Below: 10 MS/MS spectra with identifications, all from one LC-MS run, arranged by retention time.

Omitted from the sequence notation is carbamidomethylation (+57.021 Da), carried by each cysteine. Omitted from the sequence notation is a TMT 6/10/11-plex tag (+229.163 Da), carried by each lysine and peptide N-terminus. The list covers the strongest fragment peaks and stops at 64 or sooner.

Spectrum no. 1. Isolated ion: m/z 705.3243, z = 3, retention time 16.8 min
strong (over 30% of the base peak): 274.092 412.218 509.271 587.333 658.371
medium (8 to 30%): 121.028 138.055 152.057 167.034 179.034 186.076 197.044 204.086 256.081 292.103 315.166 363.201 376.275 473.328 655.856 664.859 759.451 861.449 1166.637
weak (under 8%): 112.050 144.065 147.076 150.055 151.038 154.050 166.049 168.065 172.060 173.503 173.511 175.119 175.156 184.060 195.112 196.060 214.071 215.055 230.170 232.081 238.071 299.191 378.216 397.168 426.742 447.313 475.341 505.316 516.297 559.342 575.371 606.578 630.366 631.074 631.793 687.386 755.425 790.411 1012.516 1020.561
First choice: AAGS(O-HexNAc1Hex1NeuAc2)AAPPPAQ - 90%
Fragment ions: 147.076 (y1); 315.166 (y3); 412.218 (y4); 509.271 (y5); 516.297 (b4); 587.333 (b5); 658.371 (b6); 755.425 (b7); 1020.561 (b10); 559.342 (a5); 138.055 (ox HexNAc fragment); 144.065 (ox HexNAc fragment); 168.065 (ox HexNAc-2H2O); 186.076 (ox HexNAc-H2O); 204.086 (ox HexNAc); 274.092 (ox NeuAc-H2O); 292.103 (ox NeuAc); 1166.637 (Y0); 195.112 (int(PP)); 363.201 (int(APPP)); 230.170 (intact tag)

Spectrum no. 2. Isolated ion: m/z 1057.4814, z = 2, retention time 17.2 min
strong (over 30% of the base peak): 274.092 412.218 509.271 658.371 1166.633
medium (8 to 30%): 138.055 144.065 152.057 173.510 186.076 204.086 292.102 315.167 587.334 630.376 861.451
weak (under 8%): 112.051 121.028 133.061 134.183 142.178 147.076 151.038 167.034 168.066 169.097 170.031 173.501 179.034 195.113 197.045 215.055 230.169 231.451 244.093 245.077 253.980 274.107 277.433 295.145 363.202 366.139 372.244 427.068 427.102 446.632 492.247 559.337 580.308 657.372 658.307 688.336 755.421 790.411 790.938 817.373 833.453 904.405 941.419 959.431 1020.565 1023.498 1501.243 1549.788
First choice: AAGS(O-HexNAc1Hex1NeuAc2)AAPPPAQ - 90%
Fragment ions: 147.076 (y1); 315.167 (y3); 412.218 (y4); 509.271 (y5); 580.308 (y6); 372.244 (b2); 587.334 (b5); 658.371 (b6); 755.421 (b7); 1020.565 (b10); 492.247 (y5-NH3); 559.337 (a5); 630.376 (a6); 138.055 (ox HexNAc fragment); 144.065 (ox HexNAc fragment); 168.066 (ox HexNAc-2H2O); 186.076 (ox HexNAc-H2O); 204.086 (ox HexNAc); 274.092 (ox NeuAc-H2O); 292.102 (ox NeuAc); 366.139 (ox HexHexNAc); 1166.633 (Y0); 169.097 (int(AP)); 195.113 (int(PP)); 363.202 (int(APPP)); 230.169 (intact tag)

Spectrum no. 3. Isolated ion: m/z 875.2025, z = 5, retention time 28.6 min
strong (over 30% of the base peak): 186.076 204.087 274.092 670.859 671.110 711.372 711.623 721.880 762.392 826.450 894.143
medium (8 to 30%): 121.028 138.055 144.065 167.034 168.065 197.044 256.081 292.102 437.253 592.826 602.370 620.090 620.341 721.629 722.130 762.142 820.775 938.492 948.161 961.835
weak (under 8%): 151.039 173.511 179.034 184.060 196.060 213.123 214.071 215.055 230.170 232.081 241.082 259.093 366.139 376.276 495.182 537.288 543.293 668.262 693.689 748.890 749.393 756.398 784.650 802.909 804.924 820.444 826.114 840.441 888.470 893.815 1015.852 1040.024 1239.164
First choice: RVPSEAPPTEVPDRDPEK + O-linked sugar of composition HexNAc2Hex2NeuAc4 (+1894.646 Da) (site open) - 90%
Fragment ions: 376.276 (y1); 602.370 (y3); 437.253 (y5++); 543.293 (y7++); 592.826 (y8++); 756.398 (y11++); 804.924 (y12++); 840.441 (y13++); 938.492 (b15++); 138.055 (ox HexNAc fragment); 144.065 (ox HexNAc fragment); 168.065 (ox HexNAc-2H2O); 186.076 (ox HexNAc-H2O); 204.087 (ox HexNAc); 274.092 (ox NeuAc-H2O); 292.102 (ox NeuAc); 366.139 (ox HexHexNAc); 620.090 (Y0++++); 670.859 (Y1++++); 826.450 (Y0+++); 894.143 (Y1+++); 1239.164 (Y0++); 230.170 (intact tag); 620.341 (Y0++++ iso1); 671.110 (Y1++++ iso1)

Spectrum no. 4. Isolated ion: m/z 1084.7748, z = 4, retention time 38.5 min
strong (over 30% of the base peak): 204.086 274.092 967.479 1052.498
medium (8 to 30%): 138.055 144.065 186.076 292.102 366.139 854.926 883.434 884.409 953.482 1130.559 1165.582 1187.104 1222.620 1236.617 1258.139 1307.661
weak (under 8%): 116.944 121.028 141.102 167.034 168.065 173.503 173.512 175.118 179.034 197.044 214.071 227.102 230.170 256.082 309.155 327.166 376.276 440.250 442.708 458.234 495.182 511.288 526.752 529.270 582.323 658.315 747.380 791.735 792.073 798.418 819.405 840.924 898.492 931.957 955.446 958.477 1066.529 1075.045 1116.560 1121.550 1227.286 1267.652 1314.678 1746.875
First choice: TRPGEAGPGASGPESGAGPAPTQLAALPAPEEAGPER plus O-linked sugar of composition HexNAc1Hex1NeuAc1 (+656.228 Da), site not determined - 90%
Fragment ions: 175.118 (y1); 458.234 (y4); 529.270 (y5); 658.315 (y6); 884.409 (y8); 442.708 (y8++); 955.446 (y9); 1052.498 (y10); 526.752 (y10++); 1165.582 (y11); 1236.617 (y12); 1307.661 (y13); 898.492 (b7); 1267.652 (b12); 747.380 (b14++); 819.405 (b16++); 854.926 (b17++); 883.434 (b18++); 931.957 (b19++); 967.479 (b20++); 1066.529 (b22++); 1130.559 (b23++); 1187.104 (b24++); 1222.620 (b25++); 1258.139 (b26++); 1314.678 (b27++); 958.477 (b20-H2O++); 1121.550 (b23-H2O++); 138.055 (ox HexNAc fragment); 144.065 (ox HexNAc fragment); 168.065 (ox HexNAc-2H2O); 186.076 (ox HexNAc-H2O); 204.086 (ox HexNAc); 274.092 (ox NeuAc-H2O); 292.102 (ox NeuAc); 366.139 (ox HexHexNAc); 1227.286 (Y0+++); 227.102 (int(PE)); 309.155 (int(PTQ-H2O)); 327.166 (int(PTQ)); 440.250 (int(PTQL)); 511.288 (int(PTQLA)); 582.323 (int(PTQLAA)); 230.170 (intact tag)

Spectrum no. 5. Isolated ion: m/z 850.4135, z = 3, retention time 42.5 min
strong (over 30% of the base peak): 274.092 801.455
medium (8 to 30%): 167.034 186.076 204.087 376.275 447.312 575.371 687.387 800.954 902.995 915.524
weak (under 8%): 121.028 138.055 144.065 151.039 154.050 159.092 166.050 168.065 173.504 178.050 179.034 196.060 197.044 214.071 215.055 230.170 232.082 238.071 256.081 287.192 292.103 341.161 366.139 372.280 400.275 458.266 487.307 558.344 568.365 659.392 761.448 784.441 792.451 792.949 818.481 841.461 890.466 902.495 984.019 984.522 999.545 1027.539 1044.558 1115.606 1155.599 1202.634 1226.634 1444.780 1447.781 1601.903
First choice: GLS(O-HexNAc1Hex1NeuAc2)AEPGWQAK - 90%
Fragment ions: 376.275 (y1); 447.312 (y2); 575.371 (y3); 761.448 (y4); 915.524 (y6); 458.266 (y6++); 1044.558 (y7); 1115.606 (y8); 1202.634 (y9); 287.192 (b1); 400.275 (b2); 487.307 (b3); 558.344 (b4); 687.387 (b5); 784.441 (b6); 841.461 (b7); 1027.539 (b8); 1155.599 (b9); 1226.634 (b10); 372.280 (a2); 659.392 (a5); 999.545 (a8); 138.055 (ox HexNAc fragment); 144.065 (ox HexNAc fragment); 168.065 (ox HexNAc-2H2O); 186.076 (ox HexNAc-H2O); 204.087 (ox HexNAc); 274.092 (ox NeuAc-H2O); 292.103 (ox NeuAc); 366.139 (ox HexHexNAc); 902.995 (Y1++); 1601.903 (Y0); 341.161 (int(PGW)); 159.092 (Imm-W); 230.170 (intact tag)

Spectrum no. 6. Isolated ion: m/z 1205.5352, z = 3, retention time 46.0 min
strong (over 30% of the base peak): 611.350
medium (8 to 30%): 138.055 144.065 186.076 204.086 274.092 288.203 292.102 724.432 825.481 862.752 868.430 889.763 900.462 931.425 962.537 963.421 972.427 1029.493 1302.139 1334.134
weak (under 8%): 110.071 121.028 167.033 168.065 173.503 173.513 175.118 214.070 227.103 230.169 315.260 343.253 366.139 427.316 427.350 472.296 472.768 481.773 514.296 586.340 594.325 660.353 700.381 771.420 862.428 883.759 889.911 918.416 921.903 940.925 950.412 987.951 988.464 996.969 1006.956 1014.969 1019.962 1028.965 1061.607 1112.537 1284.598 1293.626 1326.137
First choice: LENNAEEM(ox)GDEEVHT(O-HexNAc1Hex1NeuAc2)IPPELR - 90%
Fragment ions: 175.118 (y1); 288.203 (y2); 514.296 (y4); 611.350 (y5); 724.432 (y6); 825.481 (y7); 962.537 (y8); 481.773 (y8++); 1061.607 (y9); 660.353 (y11++); 343.253 (b1); 472.296 (b2); 586.340 (b3); 700.381 (b4); 771.420 (b5); 900.462 (b6); 1029.493 (b7); 921.903 (b14++); 972.427 (b15++); 1028.965 (b16++); 594.325 (y5-NH3); 472.768 (y8-H2O++); 1112.537 (b8-CH4SO); 963.421 (b15-H2O++); 1019.962 (b16-H2O++); 315.260 (a1); 138.055 (ox HexNAc fragment); 144.065 (ox HexNAc fragment); 168.065 (ox HexNAc-2H2O); 186.076 (ox HexNAc-H2O); 204.086 (ox HexNAc); 274.092 (ox NeuAc-H2O); 292.102 (ox NeuAc); 366.139 (ox HexHexNAc); 889.763 (Y0+++); 1334.134 (Y0++); 227.103 (int(PE)); 110.071 (Imm-H); 230.169 (intact tag)

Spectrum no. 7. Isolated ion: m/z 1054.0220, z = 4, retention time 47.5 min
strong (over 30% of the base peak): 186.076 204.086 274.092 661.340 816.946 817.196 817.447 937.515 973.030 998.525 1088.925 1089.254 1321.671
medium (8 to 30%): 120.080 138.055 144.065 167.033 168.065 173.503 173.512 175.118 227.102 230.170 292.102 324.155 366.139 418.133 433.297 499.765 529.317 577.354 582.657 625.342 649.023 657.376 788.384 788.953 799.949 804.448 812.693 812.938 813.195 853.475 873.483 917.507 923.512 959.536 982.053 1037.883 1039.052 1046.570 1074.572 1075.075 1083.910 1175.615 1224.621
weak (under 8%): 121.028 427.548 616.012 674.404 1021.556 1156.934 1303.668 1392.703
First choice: LYAPT(O-HexNAc1Hex1NeuAc2)HKEAEFQAPPEPIQQEVER - 90%
Fragment ions: 175.118 (y1); 788.384 (y6); 998.525 (y8); 499.765 (y8++); 1224.621 (y10); 1321.671 (y11); 661.340 (y11++); 1392.703 (y12); 577.354 (b3); 674.404 (b4); 799.949 (b10++); 873.483 (b11++); 582.657 (b11+++); 937.515 (b12++); 625.342 (b12+++); 973.030 (b13++); 649.023 (b13+++); 1021.556 (b14++); 1303.668 (y11-H2O); 138.055 (ox HexNAc fragment); 144.065 (ox HexNAc fragment); 168.065 (ox HexNAc-2H2O); 186.076 (ox HexNAc-H2O); 204.086 (ox HexNAc); 274.092 (ox NeuAc-H2O); 292.102 (ox NeuAc); 366.139 (ox HexHexNAc); 1156.934 (Y1+++); 227.102 (int(PE)); 324.155 (int(PPE)); 120.080 (Imm-F); 230.170 (intact tag)

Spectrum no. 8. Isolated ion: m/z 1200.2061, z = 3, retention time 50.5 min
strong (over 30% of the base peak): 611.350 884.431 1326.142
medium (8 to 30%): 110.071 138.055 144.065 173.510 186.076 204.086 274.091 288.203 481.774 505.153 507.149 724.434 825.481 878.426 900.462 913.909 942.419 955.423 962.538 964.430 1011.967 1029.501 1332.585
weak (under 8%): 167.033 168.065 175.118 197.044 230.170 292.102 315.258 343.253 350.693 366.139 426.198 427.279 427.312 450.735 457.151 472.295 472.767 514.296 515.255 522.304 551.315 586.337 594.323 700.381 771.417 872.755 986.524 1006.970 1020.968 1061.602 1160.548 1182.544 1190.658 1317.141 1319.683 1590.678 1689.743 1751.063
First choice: LENNAEEMGDEEVHT(O-HexNAc1Hex1NeuAc2)IPPELR - 90%
Fragment ions: 175.118 (y1); 288.203 (y2); 514.296 (y4); 611.350 (y5); 724.434 (y6); 825.481 (y7); 962.538 (y8); 481.774 (y8++); 1061.602 (y9); 1190.658 (y10); 1319.683 (y11); 343.253 (b1); 472.295 (b2); 586.337 (b3); 700.381 (b4); 771.417 (b5); 900.462 (b6); 1029.501 (b7); 1160.548 (b8); 1332.585 (b10); 1590.678 (b12); 1689.743 (b13); 913.909 (b14++); 964.430 (b15++); 1020.968 (b16++); 1182.544 (b19++); 594.323 (y5-NH3); 472.767 (y8-H2O++); 522.304 (y9-H2O++); 955.423 (b15-H2O++); 1011.967 (b16-H2O++); 315.258 (a1); 138.055 (ox HexNAc fragment); 144.065 (ox HexNAc fragment); 168.065 (ox HexNAc-2H2O); 186.076 (ox HexNAc-H2O); 204.086 (ox HexNAc); 274.091 (ox NeuAc-H2O); 292.102 (ox NeuAc); 366.139 (ox HexHexNAc); 884.431 (Y0+++); 1326.142 (Y0++); 110.071 (Imm-H); 230.170 (intact tag)

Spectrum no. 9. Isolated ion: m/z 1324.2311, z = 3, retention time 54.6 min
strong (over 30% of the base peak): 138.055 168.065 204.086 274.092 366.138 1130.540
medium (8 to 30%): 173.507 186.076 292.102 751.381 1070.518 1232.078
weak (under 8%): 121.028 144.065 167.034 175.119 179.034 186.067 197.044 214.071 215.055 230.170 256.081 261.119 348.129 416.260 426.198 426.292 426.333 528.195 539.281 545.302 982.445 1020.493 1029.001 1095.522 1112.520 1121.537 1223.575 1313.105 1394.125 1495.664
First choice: GTFTDCALAN(HexNAc4Hex5NeuAc1)MTEQIR - 90%
Fragment ions: 175.119 (y1); 416.260 (y3); 545.302 (y4); 751.381 (b5); 982.445 (b7); 1095.522 (b8); 1495.664 (b12-NH3); 138.055 (ox HexNAc fragment); 144.065 (ox HexNAc fragment); 168.065 (ox HexNAc-2H2O); 186.076 (ox HexNAc-H2O); 204.086 (ox HexNAc); 274.092 (ox NeuAc-H2O); 292.102 (ox NeuAc); 366.138 (ox HexHexNAc); 528.195 (ox Hex2HexNAc); 1029.001 (Y0++); 1130.540 (Y1++); 1232.078 (Y2++); 1313.105 (Y3++); 1394.125 (Y4++); 230.170 (intact tag)

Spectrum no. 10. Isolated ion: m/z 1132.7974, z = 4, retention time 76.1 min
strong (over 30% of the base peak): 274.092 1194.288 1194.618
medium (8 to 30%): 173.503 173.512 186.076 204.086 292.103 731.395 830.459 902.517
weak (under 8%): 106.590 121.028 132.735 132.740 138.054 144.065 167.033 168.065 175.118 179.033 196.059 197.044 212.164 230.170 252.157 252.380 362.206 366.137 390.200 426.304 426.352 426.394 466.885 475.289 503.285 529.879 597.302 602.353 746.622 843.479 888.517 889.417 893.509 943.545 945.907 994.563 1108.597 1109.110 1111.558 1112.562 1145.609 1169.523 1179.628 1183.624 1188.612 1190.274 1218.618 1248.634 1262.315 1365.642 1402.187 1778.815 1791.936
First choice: CIVEVISDTLSKPSPMPVSQECFETLR + O-linked sugar of composition HexNAc1Hex1NeuAc2 (+947.323 Da) (site open) - 90%
Fragment ions: 175.118 (y1); 1169.523 (y9); 1365.642 (y11); 889.417 (y15++); 1111.558 (y17++); 1218.618 (y19++); 390.200 (b1); 503.285 (b2); 602.353 (b3); 731.395 (b4); 830.459 (b5); 943.545 (b6); 1145.609 (b8); 902.517 (b12++); 994.563 (b14++); 1108.597 (b16++); 893.509 (b12-H2O++); 362.206 (a1); 475.289 (a2); 138.054 (ox HexNAc fragment); 144.065 (ox HexNAc fragment); 168.065 (ox HexNAc-2H2O); 186.076 (ox HexNAc-H2O); 204.086 (ox HexNAc); 274.092 (ox NeuAc-H2O); 292.103 (ox NeuAc); 366.137 (ox HexHexNAc); 1194.288 (Y0+++); 230.170 (intact tag); 1194.618 (Y0+++ iso1)

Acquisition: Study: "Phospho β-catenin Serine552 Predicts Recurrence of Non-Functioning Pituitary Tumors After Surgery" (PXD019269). Sample origin: Homo sapiens. The sample: material: pituitary tumour tissue; clinical group: non-functioning pituitary tumour; extract: TiO2 phosphopeptide enrichment; tmt channels: non-invasive/non-recurrent (126), invasive (127, 129), recurrent (130); fraction: bRPLC fraction 2. Protease: trypsin. The spectra come from LTQ Orbitrap, and fragmentation was by HCD.